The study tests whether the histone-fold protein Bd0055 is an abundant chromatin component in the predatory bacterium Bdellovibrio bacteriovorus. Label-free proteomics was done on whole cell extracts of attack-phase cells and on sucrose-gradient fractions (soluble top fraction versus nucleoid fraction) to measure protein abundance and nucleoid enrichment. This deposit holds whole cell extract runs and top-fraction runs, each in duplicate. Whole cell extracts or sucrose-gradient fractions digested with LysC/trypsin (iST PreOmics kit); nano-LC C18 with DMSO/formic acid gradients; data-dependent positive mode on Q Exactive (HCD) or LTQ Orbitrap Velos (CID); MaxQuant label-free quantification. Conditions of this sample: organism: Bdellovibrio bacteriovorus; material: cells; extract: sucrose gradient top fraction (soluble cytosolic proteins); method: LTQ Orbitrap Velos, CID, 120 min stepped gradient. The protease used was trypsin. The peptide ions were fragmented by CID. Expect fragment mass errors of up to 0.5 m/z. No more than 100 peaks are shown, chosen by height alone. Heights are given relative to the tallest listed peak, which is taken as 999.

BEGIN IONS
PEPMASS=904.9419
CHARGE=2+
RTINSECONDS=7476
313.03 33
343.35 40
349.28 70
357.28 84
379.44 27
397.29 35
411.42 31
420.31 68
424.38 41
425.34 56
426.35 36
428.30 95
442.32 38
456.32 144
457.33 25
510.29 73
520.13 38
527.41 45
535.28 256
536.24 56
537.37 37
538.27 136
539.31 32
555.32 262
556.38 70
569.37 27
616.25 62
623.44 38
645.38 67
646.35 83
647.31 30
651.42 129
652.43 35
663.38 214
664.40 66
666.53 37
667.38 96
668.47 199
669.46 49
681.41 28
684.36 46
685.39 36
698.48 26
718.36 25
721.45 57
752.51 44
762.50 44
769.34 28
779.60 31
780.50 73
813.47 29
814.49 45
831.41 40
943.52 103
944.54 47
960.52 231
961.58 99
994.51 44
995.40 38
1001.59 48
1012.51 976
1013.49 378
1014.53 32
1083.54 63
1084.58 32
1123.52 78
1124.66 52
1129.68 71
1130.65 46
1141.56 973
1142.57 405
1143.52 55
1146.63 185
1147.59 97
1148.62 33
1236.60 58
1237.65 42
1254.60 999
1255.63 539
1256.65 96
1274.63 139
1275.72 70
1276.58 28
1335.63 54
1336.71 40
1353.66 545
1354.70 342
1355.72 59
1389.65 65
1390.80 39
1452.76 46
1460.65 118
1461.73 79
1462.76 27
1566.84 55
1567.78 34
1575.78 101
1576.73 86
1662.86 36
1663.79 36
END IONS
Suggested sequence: IENVVLEYWQDADSK (almost certain)
Modifications: none
Chemical formula: C81H121N19O28
Calculated mass: 1807.8628 Da
Precursor error: +3.5 ppm
Matched intensity: 84%
Species: Bdellovibrio bacteriovorus
Observed mass: 1807.869 Da
Assignments:
y10: 1254.60
y8: 1012.51
y9: 1141.56
y11: 1353.66
y10 13C: 1255.63
y9 13C: 1142.57
y8 13C: 1013.49
y11 13C: 1354.70
b5: 555.32
y5: 535.28
b8: 960.52
y6: 663.38
b6: 668.47
b9: 1146.63
b4: 456.32
b10: 1274.63
b5-NH3: 538.27
b6-NH3: 651.42
b12: 1460.65
b8-NH3: 943.52
b13: 1575.78
b8 13C: 961.58
b9 13C: 1147.59
a4: 428.30
b13 13C: 1576.73
b3: 357.28
y6-NH3: 646.35
b12 13C: 1461.73
y9-H2O: 1123.52
b7-NH3: 780.50
b9-NH3: 1129.68
b5 13C: 556.38
b10 13C: 1275.72
y3: 349.28
y4: 420.31
y6-H2O: 645.38
y6 13C: 664.40
b11: 1389.65
y10-H2O: 1236.60
y5 13C: 536.24
y13: 1566.84
y11-H2O: 1335.63
y9-H2O 13C: 1124.66
b6 13C: 669.46
b8-NH3 13C: 944.54
b9-NH3 13C: 1130.65
y12: 1452.76
a5: 527.41
y8-H2O: 994.51
y7-H2O: 831.41
b11 13C: 1390.80
b14 13C: 1663.79
b14: 1662.86
b6-NH3 13C: 652.43
y13 13C: 1567.78
b5-NH3 13C: 539.31
y6-NH3 13C: 647.31
b4 13C: 457.33